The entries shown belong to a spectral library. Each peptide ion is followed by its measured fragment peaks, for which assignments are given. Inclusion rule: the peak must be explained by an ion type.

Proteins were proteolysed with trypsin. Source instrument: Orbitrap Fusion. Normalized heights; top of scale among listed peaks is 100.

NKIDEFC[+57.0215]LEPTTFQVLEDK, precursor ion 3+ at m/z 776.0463
171.112/15 <int PT-CO>
181.096/14 <int PT-H2O>
199.106/9 <int PT>
226.118/14 <b2-NH3>
229.117/12 <int ID>
246.126/9 <int C[+57.0215]L-CO>
262.138/32 <y2>
274.119/8 <int C[+57.0215]L>
276.132/13 <int FQ>
356.228/9 <b3>
373.172/14 <y3-H2O>
391.179/11 <y3>
504.264/11 <y4>
600.293/15 <b5>
603.330/33 <y5>
674.346/16 <int PTTFQV>
747.365/15 <b6>
878.453/28 <y7>
907.392/43 <b7>
979.502/15 <y8>
1177.606/100 <y10>
Confidence: 99%

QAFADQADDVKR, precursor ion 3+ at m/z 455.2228
101.071/24 <a1>
112.087/4 <immonium R-NH3>
120.081/100 <immonium F>
157.108/5 <y1-H2O>
175.118/47 <y1>
182.092/5 <b2-H2O>
187.071/5 <int AD>
200.103/4 <b2>
244.092/11 <int DQ>
303.212/12 <y2>
402.281/4 <y3>
407.709/6 <y7-NH3 2+>
473.735/4 <y8 2+>
509.249/4 <y9 2+>
515.221/10 <b5-H2O>
632.334/12 <y5>
703.368/14 <y6>
Confidence: 99%

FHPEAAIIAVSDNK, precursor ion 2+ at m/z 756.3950
110.071/22 <immonium H>
120.080/8 <immonium F>
129.102/16 <y1-H2O>
130.086/2 <y1-NH3>
147.112/10 <y1>
199.107/4 <int PE-CO>
227.102/6 <int PE>
244.128/2 <y2-NH3>
257.139/28 <a2>
261.154/6 <y2>
285.133/100 <b2>
298.138/7 <int PEA>
369.175/7 <int PEAA>
463.211/5 <y4>
482.261/9 <int PEAAI>
562.276/2 <y5>
595.338/5 <int PEAAII>
633.316/7 <y6>
673.844/2 <y13-H2O 2+>
746.397/7 <y7>
1227.655/31 <y12>
Confidence: 99%

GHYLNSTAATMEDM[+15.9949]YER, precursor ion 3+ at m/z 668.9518
167.092/19 <a2>
175.119/47 <y1>
195.087/82 <b2>
205.100/28 <int TM-CO>
233.095/22 <int TM>
304.161/20 <y2>
358.150/79 <b3>
378.176/21 <b7-H2O 2+>
413.694/31 <b8-H2O 2+>
467.225/28 <y3>
471.236/24 <b4>
550.260/54 <y4-CH4SO>
585.277/35 <b5>
614.256/34 <y4>
654.303/15 <b6-H2O>
665.287/57 <y5-CH4SO>
672.302/17 <b6>
729.285/58 <y5>
755.346/35 <b7-H2O>
773.357/18 <b7>
794.329/100 <y6-CH4SO>
826.381/22 <b8-H2O>
840.313/16 <y6-H2O>
844.394/39 <b8>
858.328/93 <y6>
915.431/35 <b9>
925.369/65 <y7-CH4SO>
989.366/47 <y7>
998.466/22 <b10-H2O>
1026.414/52 <y8-CH4SO>
1090.414/31 <y8>
1097.456/25 <y9-CH4SO>
1161.448/16 <y9>
Confidence: 99%

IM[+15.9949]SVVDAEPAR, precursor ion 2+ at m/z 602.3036
86.097/100 <immonium L/I>
175.118/17 <y1>
197.127/11 <b2-CH4SO>
235.075/6 <int M[+15.9949]S>
261.126/28 <b2>
284.160/4 <b3-CH4SO>
286.175/6 <int SVV>
326.182/10 <y3-NH3>
330.147/11 <b3-H2O>
334.142/7 <int M[+15.9949]SV>
343.208/22 <y3>
348.159/8 <b3>
429.215/6 <b4-H2O>
472.249/4 <y4>
570.302/5 <p-CH4SO 2+>
658.310/19 <y6>
757.382/30 <y7>
856.449/9 <y8>
943.482/44 <y9>
Confidence: 99%

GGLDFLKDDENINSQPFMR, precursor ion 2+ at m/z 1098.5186
175.118/21 <y1>
228.133/13 <b3>
229.117/9 <int LD>
242.184/8 <int LK>
263.100/9 <int DF>
343.159/40 <b4>
462.231/31 <a5>
490.226/44 <b5>
533.249/17 <y4-NH3>
550.277/84 <y4>
603.308/19 <b6>
678.336/12 <y5>
765.362/23 <y6>
797.357/25 <y13 2+>
846.429/11 <b8>
862.378/8 <y7-NH3>
879.409/43 <y7>
961.458/10 <b9>
992.492/17 <y8>
1089.514/16 <p-H2O 2+>
1090.010/24 <p-NH3 2+>
1106.535/24 <y9>
1235.581/26 <y10>
1350.600/35 <y11>
1448.603/10 <y12-NH3>
1465.625/100 <y12>
1576.703/10 <y13-NH3>
1593.722/75 <y13>
1646.762/8 <b15>
1706.807/23 <y14>
Confidence: 99%